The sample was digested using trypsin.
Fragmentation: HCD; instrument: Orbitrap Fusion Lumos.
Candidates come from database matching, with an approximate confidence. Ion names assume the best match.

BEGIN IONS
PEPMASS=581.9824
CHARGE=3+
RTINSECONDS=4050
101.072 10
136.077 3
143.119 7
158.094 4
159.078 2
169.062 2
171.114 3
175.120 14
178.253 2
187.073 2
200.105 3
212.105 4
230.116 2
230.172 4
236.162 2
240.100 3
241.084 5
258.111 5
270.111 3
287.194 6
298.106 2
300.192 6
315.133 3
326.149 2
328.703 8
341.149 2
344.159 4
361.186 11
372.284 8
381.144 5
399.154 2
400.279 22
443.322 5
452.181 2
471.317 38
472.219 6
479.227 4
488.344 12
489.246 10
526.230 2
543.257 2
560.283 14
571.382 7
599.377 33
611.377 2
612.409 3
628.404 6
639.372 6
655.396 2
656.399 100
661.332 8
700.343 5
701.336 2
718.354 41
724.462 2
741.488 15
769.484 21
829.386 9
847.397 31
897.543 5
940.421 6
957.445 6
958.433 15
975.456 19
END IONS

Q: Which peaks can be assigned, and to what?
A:
175.12 y1 +R
361.19 y3 +GE
489.25 y4 +Q
560.28 y5 +A
661.33 y6 +T
718.35 y7 +G
847.40 y8 +E
975.46 y9 +Q
287.19 b1 +[TMT6plex]-G
400.28 b2 +L
471.32 b3 +A
599.38 b4 +Q
656.40 b5 +G
769.48 b6 +L
897.54 b7 +Q
158.09 y1-NH3
344.16 y3-NH3
472.22 y4-NH3
543.26 y5-NH3
700.34 y7-H2O
829.39 y8-H2O
957.45 y9-H2O
958.43 y9-NH3
479.23 y9-H2O^2
639.37 b5-NH3
372.28 a2
443.32 a3
571.38 a4
628.40 a5
741.49 a6
143.12 int(GL-CO)
159.08 int(GT)
169.06 int(EG-H2O)
171.11 int(GL)
187.07 int(EG)
200.11 int(AQ)
212.11 int(GTA-H2O)
230.12 int(GTA)
240.10 int(QE-H2O)
258.11 int(QE)
315.13 int(QEG)
101.07 Q immonium
230.17 cleaved tag

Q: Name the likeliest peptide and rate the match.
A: [TMT6plex]-GLAQGLQEGTAQGER
Probability: 99%

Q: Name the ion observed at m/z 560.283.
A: m/z 560.283 is labelled y5, which refers to the last 5 residues (AQGER), charge 1+.

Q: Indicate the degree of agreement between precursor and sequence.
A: m/z calculated: 581.9777. Resulting error: +8.0 ppm.

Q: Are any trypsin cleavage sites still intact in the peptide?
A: None present.